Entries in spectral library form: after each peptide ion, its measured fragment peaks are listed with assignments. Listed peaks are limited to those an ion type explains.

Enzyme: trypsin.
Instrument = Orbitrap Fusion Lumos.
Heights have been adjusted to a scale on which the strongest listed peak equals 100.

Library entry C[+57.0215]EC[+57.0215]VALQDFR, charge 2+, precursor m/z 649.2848
120.080 12 imm F
133.043 22 a1
175.118 13 y1
232.112 12 int C[+57.0215]V-CO
260.107 5 int C[+57.0215]V
262.085 36 a2
272.070 6 b2-H2O
290.080 40 b2
305.161 4 y2-NH3
322.187 73 y2
331.141 5 int C[+57.0215]VA
422.115 5 a3
437.215 10 y3
450.109 42 b3
548.245 4 y4-NH3
565.273 21 y4
678.358 44 y5
749.393 100 y6
848.461 46 y7
991.468 5 y8-NH3
1008.490 81 y8
1137.529 6 y9
Chance of being right: 99%

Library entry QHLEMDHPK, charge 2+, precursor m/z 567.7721
110.071 24 imm H
129.102 15 y1-H2O
147.112 14 y1
226.155 19 y2-H2O
235.119 7 int HP
244.165 86 y2
248.113 33 b2-H2O
249.097 100 b2-NH3
266.125 9 b2
362.181 18 b3-NH3
363.211 9 y3-H2O
381.225 19 y3
491.225 19 b4-NH3
513.175 10 int EMDH
627.286 20 y5
736.310 28 b6-H2O
737.294 33 b6-NH3
756.335 45 y6
869.424 68 y7
873.360 42 b7-H2O
1006.477 29 y8
Chance of being right: 99%

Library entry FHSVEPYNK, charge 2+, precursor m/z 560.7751
110.071 20 imm H
120.081 5 imm F
129.102 26 y1-H2O
130.086 7 y1-NH3
136.075 8 imm Y
147.113 14 y1
225.098 6 int HS
243.145 3 y2-H2O
244.128 7 y2-NH3
257.140 27 a2
261.154 24 y2
285.134 100 b2
316.149 3 int SVE
354.155 8 b3-H2O
372.166 16 b3
424.217 7 y3
471.231 6 b4
503.259 3 y4-H2O
504.245 8 y4-NH3
521.271 62 y4
582.269 7 b5-H2O
600.277 19 b5
632.302 10 y5-H2O
650.305 5 y5
697.328 3 b6
749.385 10 y6
819.391 3 y7-NH3
836.413 66 y7
842.381 4 b7-H2O
860.398 4 b7
955.459 17 y8-H2O
973.473 33 y8
Chance of being right: 99%